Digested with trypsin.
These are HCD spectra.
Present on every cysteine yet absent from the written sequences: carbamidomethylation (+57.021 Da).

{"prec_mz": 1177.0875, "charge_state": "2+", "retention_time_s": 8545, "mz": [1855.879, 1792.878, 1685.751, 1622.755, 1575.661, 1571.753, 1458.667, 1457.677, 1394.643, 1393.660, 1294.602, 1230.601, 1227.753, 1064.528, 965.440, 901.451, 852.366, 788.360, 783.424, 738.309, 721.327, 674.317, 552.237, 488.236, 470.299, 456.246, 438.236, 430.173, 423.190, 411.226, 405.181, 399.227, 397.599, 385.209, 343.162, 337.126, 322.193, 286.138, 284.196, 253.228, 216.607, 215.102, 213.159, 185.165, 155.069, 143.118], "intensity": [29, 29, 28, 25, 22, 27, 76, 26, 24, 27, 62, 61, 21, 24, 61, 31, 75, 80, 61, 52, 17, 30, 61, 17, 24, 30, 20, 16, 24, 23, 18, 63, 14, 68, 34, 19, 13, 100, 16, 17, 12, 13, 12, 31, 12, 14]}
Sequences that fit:
1. LVDGLGLDLYTEVINWEEM[+15.9949]K 0.99
Calculated monoisotopic mass: 2352.1559 Da; Precursor error: +1.9 ppm; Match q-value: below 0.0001; Protein: LPS biosynthesis protein WbpG (wbpG, Q6MME4); Location: 131-150; Organism: Bdellovibrio bacteriovorus
Annotation:
286.138  int DGL
788.360  y_6-CH4SO
852.366  y_6
385.209  b_4
399.227  int LGLD
1294.602  y_10
552.237  y_4
965.440  y_7
1230.601  y_10-CH4SO
783.424  b_8
738.309  y_5
343.162  int DGLG
185.165  a_2
456.246  int EVIN
674.317  y_5-CH4SO
1855.879  y_15
1685.751  y_13
1393.660  y_11-CH4SO
1457.677  y_11
1064.528  y_8
423.190  y_3
405.181  y_3-H2O
488.236  y_4-CH4SO
430.173  int NWE
284.196  int LGL
215.102  int VD
213.159  b_2